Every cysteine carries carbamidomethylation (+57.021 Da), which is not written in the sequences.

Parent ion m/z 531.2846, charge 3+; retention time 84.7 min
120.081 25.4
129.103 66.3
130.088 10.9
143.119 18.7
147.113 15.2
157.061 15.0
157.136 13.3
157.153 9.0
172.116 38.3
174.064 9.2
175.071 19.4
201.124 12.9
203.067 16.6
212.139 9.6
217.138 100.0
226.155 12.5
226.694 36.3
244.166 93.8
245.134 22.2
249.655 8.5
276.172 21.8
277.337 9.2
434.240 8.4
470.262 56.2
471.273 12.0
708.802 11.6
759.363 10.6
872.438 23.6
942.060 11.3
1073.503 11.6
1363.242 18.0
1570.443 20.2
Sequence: MLLSFKLSSDPEPK (90%)
Modified residues: none; Mass error: -0.5 ppm; Intensity explained: 67%; Cleavages seen: 5 of 13; Organism: Homo sapiens; Order taken from the database: M1-L2, L3-K6, L7-D10, P11-E12
Fragment annotation:
m/z 120.081: imm(F)
m/z 129.103: y1-H2O
m/z 130.088: y1-NH3
m/z 147.113: y1
m/z 157.061: int(SS-H2O)
m/z 175.071: int(SS)
m/z 201.124: int(LS)
m/z 203.067: int(SD)
m/z 217.138: a2
m/z 226.155: y2-H2O
m/z 244.166: y2
m/z 245.134: b2
m/z 276.172: int(FK)
m/z 470.262: y4
m/z 872.438: y8

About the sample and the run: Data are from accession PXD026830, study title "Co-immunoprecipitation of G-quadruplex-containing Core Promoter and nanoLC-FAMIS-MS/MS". Organism of origin: Homo sapiens. Conditions of this sample: strain: HEK293T; material: nuclear extract; extract: pull-down with biotinylated G4-containing core promoter DNA; treatment: vehicle (DMSO). Proteolytic enzyme: trypsin. Instrument: Orbitrap Exploris 480 (fragmentation by HCD).